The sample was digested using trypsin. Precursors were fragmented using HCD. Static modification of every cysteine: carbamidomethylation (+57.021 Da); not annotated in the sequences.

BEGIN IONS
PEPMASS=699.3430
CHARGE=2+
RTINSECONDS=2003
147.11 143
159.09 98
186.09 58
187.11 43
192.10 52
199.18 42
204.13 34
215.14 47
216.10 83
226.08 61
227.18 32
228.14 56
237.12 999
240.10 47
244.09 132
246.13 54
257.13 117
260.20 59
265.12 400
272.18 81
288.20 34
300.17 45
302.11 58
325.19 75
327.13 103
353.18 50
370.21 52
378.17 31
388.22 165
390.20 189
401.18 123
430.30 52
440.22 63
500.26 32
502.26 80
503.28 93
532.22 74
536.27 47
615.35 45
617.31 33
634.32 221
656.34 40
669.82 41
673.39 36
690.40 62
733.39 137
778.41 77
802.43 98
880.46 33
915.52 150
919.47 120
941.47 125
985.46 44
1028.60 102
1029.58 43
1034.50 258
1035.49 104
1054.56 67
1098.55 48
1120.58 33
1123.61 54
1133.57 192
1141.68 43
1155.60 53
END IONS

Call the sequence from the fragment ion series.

Charge 2+ and m/z 699.3430 put the neutral mass of the precursor at 1396.671 Da.

y ladder from the C-terminus, baseline water + proton = 19.018:
y1 147.11: +128.09 = K
y3 390.20: +243.09 = a gap, perhaps D + Q, or E + N, or G + W
y4 503.28: +113.08 = L/I
y5 634.32: +131.04 = M
y6 733.39: +99.07 = V
y7 919.47: +186.08 = W
y8 1034.50: +115.03 = D
y9 1133.57: +99.07 = V
From the end of the y ladder to the whole peptide (MH+): 264.11 = a gap, perhaps T + Y

So far the sequence reads [264.11 Da]VDWVML[243.09 Da]K, with masses in place of the unread parts. L stands for leucine or isoleucine, which have the same mass.

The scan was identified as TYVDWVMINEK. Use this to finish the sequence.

TY accounts for the 264.11 gap (calc. 264.111).
NE accounts for the 243.09 gap (calc. 243.086).
The peptide's calculated mass is 1396.670 Da.

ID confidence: 0.99
Marked peaks: 237.12 -> a2 | 265.12 -> b2 | 1034.50 -> y8 | 634.32 -> y5 | 1133.57 -> y9 | 390.20 -> y3 | 147.11 -> y1 | 733.39 -> y6 | 244.09 -> int(NE) | 401.18 -> int(VDW) | 919.47 -> y7 | 159.09 -> Imm-W | 503.28 -> y4 | 216.10 -> int(NE-CO) | 532.22 -> int(DWVM) | 226.08 -> int(NE-H2O) | 302.11 -> int(DW) | 228.14 -> int(IN) | 378.17 -> int(YVD)